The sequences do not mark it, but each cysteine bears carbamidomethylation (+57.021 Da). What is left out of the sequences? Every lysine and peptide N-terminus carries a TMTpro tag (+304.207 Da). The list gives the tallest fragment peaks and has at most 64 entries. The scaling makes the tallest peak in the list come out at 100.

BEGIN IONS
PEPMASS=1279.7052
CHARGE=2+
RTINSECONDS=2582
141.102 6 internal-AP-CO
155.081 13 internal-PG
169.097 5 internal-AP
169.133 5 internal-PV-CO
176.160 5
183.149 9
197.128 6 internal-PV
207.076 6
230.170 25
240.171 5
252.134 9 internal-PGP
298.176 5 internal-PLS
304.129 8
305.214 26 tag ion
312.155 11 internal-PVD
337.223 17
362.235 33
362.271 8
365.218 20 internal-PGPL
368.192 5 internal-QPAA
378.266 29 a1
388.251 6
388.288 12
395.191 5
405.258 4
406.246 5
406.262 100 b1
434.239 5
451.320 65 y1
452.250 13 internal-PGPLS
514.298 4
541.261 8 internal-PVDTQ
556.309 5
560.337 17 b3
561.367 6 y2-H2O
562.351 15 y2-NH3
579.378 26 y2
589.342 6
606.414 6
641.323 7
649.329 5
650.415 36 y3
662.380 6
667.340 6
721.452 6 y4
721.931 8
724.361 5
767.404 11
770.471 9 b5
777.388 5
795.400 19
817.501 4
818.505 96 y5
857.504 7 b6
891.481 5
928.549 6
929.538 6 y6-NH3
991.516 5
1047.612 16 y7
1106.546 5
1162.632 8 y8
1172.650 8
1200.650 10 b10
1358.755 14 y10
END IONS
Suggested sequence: TPGPLSSQGAPVDTQPAAQK
Estimated probability: 0.99
Error: -1.5 ppm; Explained intensity: 68%; Backbone bonds with an ion: 12 of 19; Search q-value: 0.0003; Source protein: Synaptojanin-1 (Synj1, Q62910); Position in protein: 1075-1094; Taxon: Rattus norvegicus; Order not shown by the fragments: P2-G3, P4-L5, S7-A10, P11-V12, T14-Q15

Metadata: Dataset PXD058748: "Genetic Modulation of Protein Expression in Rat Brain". Source species: Rattus norvegicus. Conditions of this sample: material: whole brain. Digested with trypsin. These are HCD spectra acquired on Orbitrap Fusion.